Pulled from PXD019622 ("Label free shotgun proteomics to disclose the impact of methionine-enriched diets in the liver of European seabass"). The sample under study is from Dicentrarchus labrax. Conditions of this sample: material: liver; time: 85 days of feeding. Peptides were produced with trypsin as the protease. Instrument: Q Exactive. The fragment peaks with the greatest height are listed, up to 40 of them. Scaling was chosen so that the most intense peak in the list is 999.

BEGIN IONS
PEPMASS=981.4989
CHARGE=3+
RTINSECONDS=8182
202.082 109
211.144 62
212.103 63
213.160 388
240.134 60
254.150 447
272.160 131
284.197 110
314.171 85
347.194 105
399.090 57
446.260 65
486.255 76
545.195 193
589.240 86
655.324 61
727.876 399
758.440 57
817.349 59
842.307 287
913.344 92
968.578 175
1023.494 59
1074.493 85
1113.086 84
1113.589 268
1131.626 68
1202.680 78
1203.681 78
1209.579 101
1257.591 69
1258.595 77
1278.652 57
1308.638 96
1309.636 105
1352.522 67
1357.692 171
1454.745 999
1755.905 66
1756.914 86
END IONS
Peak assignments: internal LP (211.144); internal LV (213.160); b3-H2O (254.150); b3 (272.160); internal VVD (314.171); b5 (486.255); y12^2+ (727.876); b10 (1074.493); y9-H2O (1113.589); y11 (1357.692); y12 (1454.745); y15 (1755.905); y15 iso1 (1756.914)
Possible peptides:
- ATVVDLSC(cam)NNITSLPPEFC(cam)NLTHLVK (prob. 0.60)
Precursor neutral mass: 2941.475 Da